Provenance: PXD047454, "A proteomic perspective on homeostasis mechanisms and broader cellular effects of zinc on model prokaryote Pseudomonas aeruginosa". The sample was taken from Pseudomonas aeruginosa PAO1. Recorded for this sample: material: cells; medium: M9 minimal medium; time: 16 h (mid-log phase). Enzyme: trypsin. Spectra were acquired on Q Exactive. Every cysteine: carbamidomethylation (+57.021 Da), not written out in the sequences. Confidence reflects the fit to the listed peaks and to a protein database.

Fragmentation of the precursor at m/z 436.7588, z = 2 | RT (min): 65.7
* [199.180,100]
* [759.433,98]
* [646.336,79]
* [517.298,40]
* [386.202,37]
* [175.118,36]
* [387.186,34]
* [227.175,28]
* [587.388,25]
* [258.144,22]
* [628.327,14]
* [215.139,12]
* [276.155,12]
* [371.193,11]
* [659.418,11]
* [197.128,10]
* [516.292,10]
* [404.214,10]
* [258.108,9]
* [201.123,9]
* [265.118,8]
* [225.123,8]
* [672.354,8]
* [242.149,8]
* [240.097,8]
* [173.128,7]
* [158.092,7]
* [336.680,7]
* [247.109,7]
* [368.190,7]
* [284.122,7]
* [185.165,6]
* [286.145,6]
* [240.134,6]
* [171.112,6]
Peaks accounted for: y2 276.155 | y3 404.214 | y4 517.298 | y5 646.336 | b2 227.175 | y2-H2O 258.144 | y3-H2O 386.202 | y3-NH3 387.186 | y5-H2O 628.327 | a2 199.180 | internal-QE-H2O 240.097 | internal-IQ 242.149 | internal-QE 258.108 | internal-EIQ 371.193
Matches:
- LLEIQEK (prob. 0.99)
Monoisotopic mass: 871.5015 Da | Share of listed intensity explained: 58% | Source protein: Ribosomal RNA large subunit methyltransferase E (rlmE, P95454) | Residues: 36-42 | Taxon: Pseudomonas aeruginosa